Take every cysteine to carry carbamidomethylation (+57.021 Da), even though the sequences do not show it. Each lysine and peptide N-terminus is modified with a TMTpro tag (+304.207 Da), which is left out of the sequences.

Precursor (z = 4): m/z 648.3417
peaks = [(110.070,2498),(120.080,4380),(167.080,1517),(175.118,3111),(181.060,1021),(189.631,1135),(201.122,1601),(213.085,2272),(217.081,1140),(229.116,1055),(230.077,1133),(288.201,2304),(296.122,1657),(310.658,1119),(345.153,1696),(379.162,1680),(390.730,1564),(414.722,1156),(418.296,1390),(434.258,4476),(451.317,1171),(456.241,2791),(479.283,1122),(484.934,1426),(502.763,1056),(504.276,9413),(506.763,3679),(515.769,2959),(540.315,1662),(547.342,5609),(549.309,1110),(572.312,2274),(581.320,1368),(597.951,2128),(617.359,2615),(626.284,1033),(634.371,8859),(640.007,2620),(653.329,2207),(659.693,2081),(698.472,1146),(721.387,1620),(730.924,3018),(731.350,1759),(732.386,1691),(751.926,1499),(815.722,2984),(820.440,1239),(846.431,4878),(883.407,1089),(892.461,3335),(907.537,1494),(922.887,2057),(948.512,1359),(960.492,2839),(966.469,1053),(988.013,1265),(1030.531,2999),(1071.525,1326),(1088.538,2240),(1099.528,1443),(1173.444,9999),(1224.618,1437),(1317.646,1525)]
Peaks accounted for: {"y1": 175.118, "y2": 288.201, "b1": 434.258, "y4": 504.276, "b2": 547.342, "y5": 617.359, "b3": 634.371, "y6": 732.386, "y7": 846.431, "b7-H2O": 1030.531, "y9": 1088.538}
Peptide call: EISPDTTLLDLQNNDISELR 99%
Modifications: only the fixed ones
Chemical formula: C104[13C]7H185N27[15N]2O41
Intensity explained: 32%
Species: Homo sapiens

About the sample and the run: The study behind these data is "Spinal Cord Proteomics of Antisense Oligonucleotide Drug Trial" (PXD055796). The sample comes from Homo sapiens. The sample: run type: fraction series; material: spinal cord tissue; extract: high-pH reversed-phase peptide fraction; fraction: 60. Proteins were proteolysed with trypsin. Spectra from Orbitrap Astral, fragmentation method HCD.